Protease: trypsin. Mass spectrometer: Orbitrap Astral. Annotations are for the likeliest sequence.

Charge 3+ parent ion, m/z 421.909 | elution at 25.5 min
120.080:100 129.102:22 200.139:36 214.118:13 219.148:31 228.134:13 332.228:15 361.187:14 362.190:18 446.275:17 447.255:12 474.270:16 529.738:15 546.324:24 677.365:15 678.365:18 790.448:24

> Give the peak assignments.
120.080 immonium F, 200.139 int. NI-CO, 219.148 a2, 546.324 y5, 790.448 y7, 129.102 y1-H2O, 446.275 a4, 474.270 b4, 677.365 y6, 332.228 y3, 361.187 b3, 228.134 int. NI, 214.118 int. VN, 447.255 y4

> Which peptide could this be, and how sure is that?
1. FVNILMVDGKK 99%

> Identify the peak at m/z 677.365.
The peak at m/z 677.365 comes from y6, that is, the last 6 residues (MVDGKK), charge 1+.

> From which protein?
Small ribosomal subunit protein uS7 (rpsG, P66607), residues 26 to 36.